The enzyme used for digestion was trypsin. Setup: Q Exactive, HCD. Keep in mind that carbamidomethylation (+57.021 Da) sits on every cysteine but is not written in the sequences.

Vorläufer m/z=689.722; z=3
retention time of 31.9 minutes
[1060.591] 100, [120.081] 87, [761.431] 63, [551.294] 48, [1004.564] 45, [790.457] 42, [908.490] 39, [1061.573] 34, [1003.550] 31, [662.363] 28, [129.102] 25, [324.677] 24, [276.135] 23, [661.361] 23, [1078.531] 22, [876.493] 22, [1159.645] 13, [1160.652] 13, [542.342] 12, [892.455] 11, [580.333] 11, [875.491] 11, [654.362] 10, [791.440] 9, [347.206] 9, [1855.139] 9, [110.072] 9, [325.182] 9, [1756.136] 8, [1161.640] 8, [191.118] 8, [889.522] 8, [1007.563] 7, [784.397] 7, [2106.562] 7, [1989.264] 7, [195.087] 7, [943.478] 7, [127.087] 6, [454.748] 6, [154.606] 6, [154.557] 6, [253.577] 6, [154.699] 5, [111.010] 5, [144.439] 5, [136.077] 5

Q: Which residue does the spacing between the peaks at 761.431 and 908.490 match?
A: A residue mass of 147.068, that of phenylalanine (F), matches the observed gap of 147.059.

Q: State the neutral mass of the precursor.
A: 2066.144 Da, i.e. (m/z − 1.00728) × 3.

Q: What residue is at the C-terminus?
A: The residue is arginine (R).

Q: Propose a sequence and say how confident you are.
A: HGALTAPIFVGGGVTFAAKPR, firm, 99%

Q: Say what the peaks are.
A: 1060.591: y11, 120.081: imm(F), 761.431: b8, 551.294: b6, 790.457: y7, 908.490: b9, 1003.550: y10, 324.677: b7^2+, 1159.645: y12, 1160.652: y12 13C, 542.342: y5, 580.333: y12^2+, 110.072: imm(H), 889.522: y8, 1007.563: b10, 195.087: b2, 454.748: b9^2+

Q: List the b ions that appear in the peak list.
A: b2, b6, b7, b8, b9 and b10.

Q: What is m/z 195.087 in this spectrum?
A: The peak at m/z 195.087 is the ion b2, which here means the first 2 residues (HG), charge 1+.

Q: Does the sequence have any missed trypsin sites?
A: No missed sites.

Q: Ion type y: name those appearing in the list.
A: y5, y7, y8, y10, y11 and y12.